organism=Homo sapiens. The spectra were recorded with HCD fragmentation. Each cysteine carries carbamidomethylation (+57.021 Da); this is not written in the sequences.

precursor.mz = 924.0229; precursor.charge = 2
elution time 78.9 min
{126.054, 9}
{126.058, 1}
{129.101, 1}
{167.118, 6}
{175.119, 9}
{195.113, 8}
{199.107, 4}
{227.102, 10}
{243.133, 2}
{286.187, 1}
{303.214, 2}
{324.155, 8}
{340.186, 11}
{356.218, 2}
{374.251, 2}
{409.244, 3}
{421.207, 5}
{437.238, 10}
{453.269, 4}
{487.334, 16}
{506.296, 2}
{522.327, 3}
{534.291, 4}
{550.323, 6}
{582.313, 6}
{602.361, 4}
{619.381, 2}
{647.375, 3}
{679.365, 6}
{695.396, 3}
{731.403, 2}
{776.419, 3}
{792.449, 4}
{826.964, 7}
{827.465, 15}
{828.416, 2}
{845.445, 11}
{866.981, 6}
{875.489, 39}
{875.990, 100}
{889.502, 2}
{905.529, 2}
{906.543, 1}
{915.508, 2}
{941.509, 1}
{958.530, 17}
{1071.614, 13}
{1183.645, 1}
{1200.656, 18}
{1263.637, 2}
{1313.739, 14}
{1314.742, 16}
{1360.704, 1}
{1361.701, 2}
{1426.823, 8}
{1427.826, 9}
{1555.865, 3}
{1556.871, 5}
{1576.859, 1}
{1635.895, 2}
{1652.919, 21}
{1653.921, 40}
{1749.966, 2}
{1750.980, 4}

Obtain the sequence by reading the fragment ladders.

Charge 2+ and m/z 924.0229 put the neutral mass of the precursor at 1846.031 Da.

Series: y; read from: C-terminus; start: water plus a proton (19.018):
y1 175.119: +156.101 = R
y2 303.214: +128.095 = K
y3 374.251: +71.037 = A
y4 487.334: +113.083 = L/I
y5 602.361: +115.027 = D
y6 731.403: +129.042 = E
y7 845.445: +114.042 = N
y8 958.530: +113.085 = L/I
y9 1071.614: +113.084 = L/I
y10 1200.656: +129.042 = E
y11 1313.739: +113.083 = L/I
y12 1426.823: +113.084 = L/I
y13 1555.865: +129.042 = E
y14 1652.919: +97.054 = P
y15 1749.966: +97.047 = P
From the final y ion to the whole peptide (MH+): 97.07 = P

b ions read from the N-terminal end; the starting point is a proton (1.007):
b2 195.113: +194.106 = possibly P + P
b4 421.207: +226.094 = a gap that may be E + P (this step gives no order)
b5 534.291: +113.084 = L/I
b6 647.375: +113.084 = L/I
b7 776.419: +129.044 = E
b8 889.502: +113.083 = L/I
b ion 1360.704: +471.202 = an unresolved gap

It matches PPPELLEIINEDIAKR, which is 1846.020 Da by calculation. Caveat: nothing in these steps tells L from I.

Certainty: 99%
Ions assigned:
167.118	a2
175.119	y1
195.113	b2
199.107	internal PE-CO
227.102	internal PE
243.133	internal EL
286.187	y2-NH3
303.214	y2
324.155	internal PPE
340.186	internal PEL
356.218	internal ELL
374.251	y3
421.207	b4
437.238	internal PPEL
453.269	internal PELL
487.334	y4
506.296	a5
534.291	b5
550.323	internal PPELL
582.313	internal PELLE
602.361	y5
619.381	a6
647.375	b6
679.365	internal PPELLE
695.396	internal PELLEI
731.403	y6
776.419	b7
826.964	y14++
828.416	y7-NH3
845.445	y7
866.981	y15-NH3++
875.489	y15++
889.502	b8
915.508	parent-NH3++
941.509	y8-NH3
958.530	y8
1071.614	y9
1200.656	y10
1313.739	y11
1314.742	y11 13C
1360.704	b12
1361.701	b12 13C
1426.823	y12
1427.826	y12 13C
1555.865	y13
1556.871	y13 13C
1635.895	y14-NH3
1652.919	y14
1653.921	y14 13C
1749.966	y15